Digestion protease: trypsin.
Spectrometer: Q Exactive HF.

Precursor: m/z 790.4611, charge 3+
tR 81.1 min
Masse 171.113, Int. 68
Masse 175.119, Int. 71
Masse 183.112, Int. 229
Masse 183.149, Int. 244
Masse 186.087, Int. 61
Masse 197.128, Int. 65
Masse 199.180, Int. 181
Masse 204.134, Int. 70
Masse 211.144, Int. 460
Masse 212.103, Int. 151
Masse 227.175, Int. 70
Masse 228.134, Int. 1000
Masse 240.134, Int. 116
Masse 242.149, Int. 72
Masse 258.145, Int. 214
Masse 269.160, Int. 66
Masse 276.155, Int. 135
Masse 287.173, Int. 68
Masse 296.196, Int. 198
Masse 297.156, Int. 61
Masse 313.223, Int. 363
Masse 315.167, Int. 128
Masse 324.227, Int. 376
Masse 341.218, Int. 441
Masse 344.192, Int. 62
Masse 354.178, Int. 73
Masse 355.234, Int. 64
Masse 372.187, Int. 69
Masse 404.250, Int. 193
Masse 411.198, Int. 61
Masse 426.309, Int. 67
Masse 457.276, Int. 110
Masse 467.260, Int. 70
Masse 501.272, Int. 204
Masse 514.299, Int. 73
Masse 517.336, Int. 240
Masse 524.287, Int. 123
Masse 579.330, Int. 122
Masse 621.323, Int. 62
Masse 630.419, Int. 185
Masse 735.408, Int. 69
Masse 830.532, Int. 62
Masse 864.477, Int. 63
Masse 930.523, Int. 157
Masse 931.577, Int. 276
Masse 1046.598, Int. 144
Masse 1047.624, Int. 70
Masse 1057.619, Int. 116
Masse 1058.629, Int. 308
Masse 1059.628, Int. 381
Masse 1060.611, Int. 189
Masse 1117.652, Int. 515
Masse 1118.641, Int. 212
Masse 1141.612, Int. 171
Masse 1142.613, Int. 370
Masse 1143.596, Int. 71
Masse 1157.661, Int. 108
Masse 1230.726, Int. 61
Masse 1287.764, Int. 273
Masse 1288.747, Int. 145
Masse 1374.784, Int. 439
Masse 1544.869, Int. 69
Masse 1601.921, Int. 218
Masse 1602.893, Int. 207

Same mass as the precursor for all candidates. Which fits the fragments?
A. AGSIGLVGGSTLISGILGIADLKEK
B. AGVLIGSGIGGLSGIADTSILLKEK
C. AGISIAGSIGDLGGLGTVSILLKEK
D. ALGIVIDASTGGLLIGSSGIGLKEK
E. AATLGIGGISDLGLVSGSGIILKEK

Option: B; peptide: AGVLIGSGIGGLSGIADTSILLKEK. b and y ions matched to peaks: 4 for A, 16 for B, 7 for C, 6 for D and 5 for E.

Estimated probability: 99%
Assignments: 171.113 (internal IG), 199.180 (internal LI-CO), 227.175 (internal LI), 228.134 (b3), 242.149 (internal GIA), 258.145 (y2-H2O), 276.155 (y2), 313.223 (a4), 315.167 (internal IGSG), 341.218 (b4), 404.250 (y3), 517.336 (y4), 630.419 (y5), 830.532 (y7), 864.477 (b11-H2O), 931.577 (y8), 1046.598 (y9), 1047.624 (b23(2+)), 1117.652 (y10), 1230.726 (y11), 1287.764 (y12), 1374.784 (y13), 1544.869 (y15), 1601.921 (y16)